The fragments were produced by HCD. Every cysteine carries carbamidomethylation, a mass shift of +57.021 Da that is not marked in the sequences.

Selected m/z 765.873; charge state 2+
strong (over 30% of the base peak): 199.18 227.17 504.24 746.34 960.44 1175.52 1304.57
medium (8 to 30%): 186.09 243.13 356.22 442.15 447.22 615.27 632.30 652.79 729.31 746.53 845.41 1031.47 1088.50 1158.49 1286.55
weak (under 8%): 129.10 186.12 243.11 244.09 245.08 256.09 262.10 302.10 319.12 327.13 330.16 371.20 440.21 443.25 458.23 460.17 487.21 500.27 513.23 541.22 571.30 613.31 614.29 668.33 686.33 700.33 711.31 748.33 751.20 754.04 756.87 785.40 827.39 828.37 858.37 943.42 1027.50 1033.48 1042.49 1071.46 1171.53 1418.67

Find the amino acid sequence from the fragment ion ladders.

A neutral mass of 1529.731 Da follows from the precursor at m/z 765.873 with charge 2+.

Reading from the C-terminal end, the y series starts at water plus a proton (19.018):
y2 262.10: +243.08 = a gap that could be D + Q, or E + N, or G + W
y3 319.12: +57.02 = G
y4 447.22: +128.10 = K
y5 504.24: +57.02 = G
y6 632.30: +128.06 = Q
y7 746.34: +114.04 = N
y8 845.41: +99.07 = V
y9 960.44: +115.03 = D
y10 1031.47: +71.03 = A
y11 1088.50: +57.03 = G
y12 1175.52: +87.02 = S
y13 1304.57: +129.05 = E
From the final y ion to the whole peptide (MH+): 226.17 = a gap consistent with L/I + L/I

b series, read from the N-terminus, beginning at a proton (1.007):
b2 227.17: +226.16 = a gap consistent with L/I + L/I
b3 356.22: +129.05 = E
b4 443.25: +87.03 = S
b5 500.27: +57.02 = G
b6 571.30: +71.03 = A
b7 686.33: +115.03 = D
b8 785.40: +99.07 = V
b10 1027.50: +242.10 = a gap that could be N + Q

These steps get as far as <gap 226.16>ESGADVNQGKG<gap 243.08>, leaving the gaps open.

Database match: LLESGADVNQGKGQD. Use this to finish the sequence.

226.16 Da is LL, whose residues add up to 226.168.
243.08 Da is QD, whose residues add up to 243.086.
Peptide mass: 1529.732 Da (calculated).

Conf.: near certain, 99%
Peak labels: 199.18: a2 | 227.17: b2 | 1175.52: y12 | 504.24: y5 | 746.34: y7 | 1304.57: y13 | 960.44: y9 | 1088.50: y11 | 356.22: b3 | 845.41: y8 | 615.27: y6-NH3 | 447.22: y4 | 1031.47: y10 | 1286.55: y13-H2O | 632.30: y6 | 1158.49: y12-NH3 | 186.09: int(QG) | 729.31: y7-NH3 | 243.13: int(LE) | 652.79: y13++ | 319.12: y3 | 243.11: int(NQ) | 686.33: b7 | 943.42: y9-NH3 | 1071.46: y11-NH3 | 614.29: y6-H2O | 500.27: b5 | 302.10: y3-NH3 | 828.37: y8-NH3 | 245.08: y2-NH3 | 244.09: y2-H2O | 330.16: int(LES) | 827.39: y8-H2O | 487.21: y5-NH3 | 668.33: b7-H2O | 1027.50: b10 | 186.12: int(GK) | 785.40: b8 | 262.10: y2 | 571.30: b6 | 700.33: y14-H2O++ | 756.87: prec-H2O++ | 443.25: b4 | 371.20: int(QGKG)